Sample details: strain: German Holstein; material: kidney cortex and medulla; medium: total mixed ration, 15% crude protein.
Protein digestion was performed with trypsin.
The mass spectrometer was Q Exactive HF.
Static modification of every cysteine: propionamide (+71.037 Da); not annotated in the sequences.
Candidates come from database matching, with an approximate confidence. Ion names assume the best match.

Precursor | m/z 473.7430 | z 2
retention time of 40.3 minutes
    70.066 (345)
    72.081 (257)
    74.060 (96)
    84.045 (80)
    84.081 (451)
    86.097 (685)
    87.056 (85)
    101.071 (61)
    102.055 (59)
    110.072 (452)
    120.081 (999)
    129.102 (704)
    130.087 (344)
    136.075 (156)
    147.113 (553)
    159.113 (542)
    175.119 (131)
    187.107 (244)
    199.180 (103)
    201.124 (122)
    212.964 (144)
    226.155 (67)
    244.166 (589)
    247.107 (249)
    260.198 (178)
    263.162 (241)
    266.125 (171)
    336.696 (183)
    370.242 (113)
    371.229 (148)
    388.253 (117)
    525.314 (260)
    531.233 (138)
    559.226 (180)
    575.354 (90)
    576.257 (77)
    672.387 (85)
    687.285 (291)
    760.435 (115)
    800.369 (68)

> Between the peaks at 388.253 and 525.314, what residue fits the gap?
The residue mass of histidine (H) is 137.059, which matches the gap of 137.061.

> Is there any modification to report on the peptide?
Yes. Modification list: cyclisation to pyroglutamate on the N-terminus.

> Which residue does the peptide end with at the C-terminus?
Lysine (K).

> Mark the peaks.
- y(1) +K, 147.113
- y(2) +L, 260.198
- y(3) +Q, 388.253
- y(4) +H, 525.314
- y(4)^2, 263.162
- y(5) +F, 672.387
- y(5)^2, 336.696
- b(4), 559.226
- b(5) +Q, 687.285
- b(6) +L, 800.369
- y(1)-18, 129.102
- y(1)-17, 130.087
- y(3)-18, 370.242
- y(3)-17, 371.229
- a(1), 84.045
- a(2), 247.107
- a(4), 531.233
- int. HQ, 266.125
- int. YFHQ, 576.257
- imm. K-17, 84.081
- imm. L/I, 86.097
- imm. Q, 101.071
- imm. H, 110.072
- imm. F, 120.081
- imm. Y, 136.075

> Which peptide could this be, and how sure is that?
[Gln->pyro-Glu]-QYFHQLK [99%]

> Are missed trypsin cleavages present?
No site was missed.

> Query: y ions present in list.
y1, y2, y3, y4 and y5.

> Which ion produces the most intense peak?
m/z 120.081 corresponds to imm. F, i.e. the immonium ion of phenylalanine.